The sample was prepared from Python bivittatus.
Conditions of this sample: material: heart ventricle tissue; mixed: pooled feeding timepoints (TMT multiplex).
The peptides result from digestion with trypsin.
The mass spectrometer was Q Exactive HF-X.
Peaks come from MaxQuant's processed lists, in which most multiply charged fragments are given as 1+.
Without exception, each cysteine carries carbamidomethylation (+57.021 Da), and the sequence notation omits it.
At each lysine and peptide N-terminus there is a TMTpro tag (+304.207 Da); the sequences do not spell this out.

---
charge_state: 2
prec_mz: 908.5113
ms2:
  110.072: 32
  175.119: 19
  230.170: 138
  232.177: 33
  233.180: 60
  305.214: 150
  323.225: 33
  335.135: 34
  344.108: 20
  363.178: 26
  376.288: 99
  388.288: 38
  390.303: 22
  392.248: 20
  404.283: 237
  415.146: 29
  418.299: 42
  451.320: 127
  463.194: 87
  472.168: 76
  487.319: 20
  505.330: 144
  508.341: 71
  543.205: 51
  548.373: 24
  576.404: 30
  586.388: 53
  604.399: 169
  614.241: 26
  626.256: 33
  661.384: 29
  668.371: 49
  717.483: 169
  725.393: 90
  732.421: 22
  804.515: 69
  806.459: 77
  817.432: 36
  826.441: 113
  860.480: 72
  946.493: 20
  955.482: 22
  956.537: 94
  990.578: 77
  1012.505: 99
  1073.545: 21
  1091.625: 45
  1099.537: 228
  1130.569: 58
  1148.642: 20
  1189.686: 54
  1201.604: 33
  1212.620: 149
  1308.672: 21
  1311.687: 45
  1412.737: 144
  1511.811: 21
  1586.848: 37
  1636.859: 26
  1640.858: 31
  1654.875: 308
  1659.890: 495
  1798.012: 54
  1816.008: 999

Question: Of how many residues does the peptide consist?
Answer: It has 12 residues.

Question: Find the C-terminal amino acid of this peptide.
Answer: Lysine, symbol K.

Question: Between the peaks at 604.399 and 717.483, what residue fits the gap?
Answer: For a gap of 113.084, the match is leucine or isoleucine (L/I), with residue mass 113.084.

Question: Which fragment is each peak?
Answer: whole tag at 305.214, a1 at 376.288, b1 at 404.283, y1 at 451.320, b2-H2O at 487.319, b2 at 505.330, y2 at 508.341, a3 at 576.404, b3-H2O at 586.388, b3 at 604.399, y3 at 668.371, b4 at 717.483, y4 at 725.393, b5 at 804.515, y5 at 826.441, y6 at 955.482, b7 at 990.578, y7 at 1012.505, b8 at 1091.625, y8 at 1099.537, b9 at 1148.642, y9 at 1212.620, b10 at 1308.672, y10 at 1311.687, y11 at 1412.737, precursor at 1816.008

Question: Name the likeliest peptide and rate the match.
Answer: VTVISGETGCGK
P(correct): 99%

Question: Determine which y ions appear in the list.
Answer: y1, y2, y3, y4, y5, y6, y7, y8, y9, y10 and y11.

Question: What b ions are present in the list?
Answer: b1, b2, b3, b4, b5, b7, b8, b9 and b10.